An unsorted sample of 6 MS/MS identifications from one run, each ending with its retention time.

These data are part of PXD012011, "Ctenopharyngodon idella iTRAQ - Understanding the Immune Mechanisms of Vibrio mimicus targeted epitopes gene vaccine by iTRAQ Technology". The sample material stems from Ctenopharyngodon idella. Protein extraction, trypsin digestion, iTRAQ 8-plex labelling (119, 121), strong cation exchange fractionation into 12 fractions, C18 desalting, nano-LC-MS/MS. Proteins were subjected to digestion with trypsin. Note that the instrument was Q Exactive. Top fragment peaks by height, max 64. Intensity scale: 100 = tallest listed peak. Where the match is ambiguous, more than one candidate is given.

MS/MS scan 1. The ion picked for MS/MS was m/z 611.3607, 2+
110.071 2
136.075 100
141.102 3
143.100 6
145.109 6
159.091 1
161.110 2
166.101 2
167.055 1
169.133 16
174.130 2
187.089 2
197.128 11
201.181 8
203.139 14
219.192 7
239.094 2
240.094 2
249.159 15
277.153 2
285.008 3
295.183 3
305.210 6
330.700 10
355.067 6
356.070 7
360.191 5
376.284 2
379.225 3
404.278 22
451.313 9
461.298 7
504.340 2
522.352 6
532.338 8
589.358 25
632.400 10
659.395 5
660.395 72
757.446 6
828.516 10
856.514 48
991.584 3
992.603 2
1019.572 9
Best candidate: (+304.21)-VGAGAPVYLA
How sure: 0.99
Lower-ranked matches: -
Peak identities:
203.139: y2
404.278: b1
461.298: b2
532.338: b3
589.358: b4
660.395: b5
757.446: b6
856.514: b7
1019.572: b8
376.284: a1
504.340: a3
632.400: a5
828.516: a7
991.584: a8
169.133: PV-28 internal
197.128: PV internal
249.159: YL-28 internal
277.153: YL internal
360.191: PVY internal
136.075: immonium Y
305.210: cleaved tag
Retention time: 35.8 min

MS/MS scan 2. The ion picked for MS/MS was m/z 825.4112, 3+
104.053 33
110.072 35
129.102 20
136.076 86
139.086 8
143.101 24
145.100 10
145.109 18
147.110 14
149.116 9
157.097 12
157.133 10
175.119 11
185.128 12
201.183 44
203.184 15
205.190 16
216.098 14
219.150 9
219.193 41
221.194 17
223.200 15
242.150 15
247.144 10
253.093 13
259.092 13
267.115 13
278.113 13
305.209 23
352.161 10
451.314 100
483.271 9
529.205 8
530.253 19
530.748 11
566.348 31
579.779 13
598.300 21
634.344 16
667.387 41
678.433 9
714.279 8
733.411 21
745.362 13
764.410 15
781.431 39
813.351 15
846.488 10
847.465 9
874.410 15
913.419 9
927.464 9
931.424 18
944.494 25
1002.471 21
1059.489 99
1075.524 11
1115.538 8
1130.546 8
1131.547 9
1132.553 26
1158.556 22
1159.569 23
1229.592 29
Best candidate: FVVHDFEGAGVALGMYNTDK(+304.21)
How sure: 0.99
Lower-ranked matches: -
Peak identities:
451.314: y1
566.348: y2
667.387: y3
781.431: y4
944.494: y5
1075.524: y6
1132.553: y7
247.144: b2
483.271: b4
598.300: b5
745.362: b6
874.410: b7
931.424: b8
1002.471: b9
1059.489: b10
530.253: b10^2+
1158.556: b11
579.779: b11^2+
1229.592: b12
764.410: y4-17
927.464: y5-17
1115.538: y7-17
913.419: b8-18
219.150: a2
129.102: GV-28 internal
157.097: GV internal
157.133: AL-28 internal
185.128: AL internal
216.098: NT internal
242.150: ALG internal
253.093: HD internal
278.113: YN internal
352.161: VHD internal
529.205: HDFE internal
104.053: immonium M
110.072: immonium H
136.076: immonium Y
1159.569: b11 isotope
Retention time: 49.4 min

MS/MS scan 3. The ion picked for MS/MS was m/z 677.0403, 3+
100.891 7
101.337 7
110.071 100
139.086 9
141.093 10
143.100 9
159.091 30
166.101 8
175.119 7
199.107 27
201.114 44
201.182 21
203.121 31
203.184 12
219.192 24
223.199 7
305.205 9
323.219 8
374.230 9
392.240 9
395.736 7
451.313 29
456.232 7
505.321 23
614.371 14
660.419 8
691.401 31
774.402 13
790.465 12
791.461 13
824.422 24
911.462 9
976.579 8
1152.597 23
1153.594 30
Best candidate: (+304.21)-SLWVVSAAHC(+57.02)YK(+304.21)
How sure: 0.99
Lower-ranked matches: -
Peak identities:
451.313: y1
614.371: y2
774.402: y3
911.462: y4
456.232: y4^2+
392.240: b1
505.321: b2
691.401: b3
790.465: b4
110.071: immonium H
159.091: immonium W
Retention time: 41.5 min

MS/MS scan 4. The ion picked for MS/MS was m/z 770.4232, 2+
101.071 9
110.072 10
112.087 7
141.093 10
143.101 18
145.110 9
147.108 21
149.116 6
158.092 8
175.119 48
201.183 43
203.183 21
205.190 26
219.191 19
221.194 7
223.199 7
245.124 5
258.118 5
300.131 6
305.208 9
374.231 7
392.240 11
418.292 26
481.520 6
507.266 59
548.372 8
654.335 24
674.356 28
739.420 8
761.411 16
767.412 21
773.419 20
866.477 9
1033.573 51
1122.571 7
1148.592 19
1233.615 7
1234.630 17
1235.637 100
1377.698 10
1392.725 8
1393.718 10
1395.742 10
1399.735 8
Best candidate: (+304.21)-SDFLVGNQLSR
How sure: 0.99
Lower-ranked matches: -
Peak identities:
175.119: y1
674.356: y6
773.419: y7
1033.573: y9
1148.592: y10
392.240: b1
507.266: b2
654.335: b3
767.412: b4
866.477: b5
158.092: y1-17
245.124: y2-17
739.420: a4
761.411: parent-18^2+
101.071: immonium Q
112.087: immonium R-17
305.208: cleaved tag
Retention time: 33.1 min

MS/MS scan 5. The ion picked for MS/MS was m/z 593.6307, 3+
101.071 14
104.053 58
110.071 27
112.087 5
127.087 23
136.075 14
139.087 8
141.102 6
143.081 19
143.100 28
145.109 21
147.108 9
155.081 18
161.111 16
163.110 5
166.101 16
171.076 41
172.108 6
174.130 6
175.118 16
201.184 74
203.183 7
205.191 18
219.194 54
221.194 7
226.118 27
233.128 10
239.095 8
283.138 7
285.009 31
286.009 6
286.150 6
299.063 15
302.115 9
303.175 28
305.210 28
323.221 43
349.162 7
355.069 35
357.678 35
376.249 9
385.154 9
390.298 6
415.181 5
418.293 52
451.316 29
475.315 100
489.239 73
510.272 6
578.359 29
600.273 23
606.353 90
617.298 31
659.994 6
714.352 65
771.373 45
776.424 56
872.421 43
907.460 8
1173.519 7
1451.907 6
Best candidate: (+304.21)-IGMP(+15.99)GMTGPQGEAGR
How sure: 0.99
Lower-ranked matches: -
Peak identities:
175.118: y1
303.175: y3
489.239: y5
617.298: y6
714.352: y7
357.678: y7^2+
771.373: y8
872.421: y9
1173.519: y12
418.293: b1
475.315: b2
606.353: b3
776.424: b5
907.460: b6
286.150: y3-17
600.273: y6-17
349.162: y7-17^2+
390.298: a1
578.359: a3
127.087: GP-28 internal
143.081: P(+15.99)G-28 internal
155.081: GP internal
171.076: P(+15.99)G internal
226.118: PQ internal
283.138: GPQ internal
302.115: GMP(+15.99) internal
101.071: immonium Q
104.053: immonium M
112.087: immonium R-17
305.210: cleaved tag
Retention time: 20.8 min

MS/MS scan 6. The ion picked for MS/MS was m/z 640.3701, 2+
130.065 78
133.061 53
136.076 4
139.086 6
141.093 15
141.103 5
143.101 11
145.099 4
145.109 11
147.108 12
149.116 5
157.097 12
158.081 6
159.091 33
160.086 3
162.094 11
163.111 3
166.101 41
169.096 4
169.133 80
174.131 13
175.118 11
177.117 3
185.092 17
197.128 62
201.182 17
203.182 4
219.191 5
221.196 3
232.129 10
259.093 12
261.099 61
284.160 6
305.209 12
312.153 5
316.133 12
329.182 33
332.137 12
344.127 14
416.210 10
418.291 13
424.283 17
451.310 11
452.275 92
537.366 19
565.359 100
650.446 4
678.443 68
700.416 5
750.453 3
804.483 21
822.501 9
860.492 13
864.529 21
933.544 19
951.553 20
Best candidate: (+304.21)-FIIWSPVN
How sure: 0.99
Lower-ranked matches: -
Peak identities:
133.061: y1
232.129: y2
329.182: y3
416.210: y4
452.275: b1
565.359: b2
678.443: b3
864.529: b4
951.553: b5
312.153: y3-17
933.544: b5-18
424.283: a1
537.366: a2
650.446: a3
157.097: SP-28 internal
169.133: PV-28 internal
185.092: SP internal
197.128: PV internal
284.160: SPV internal
159.091: immonium W
305.209: cleaved tag
Retention time: 57.1 min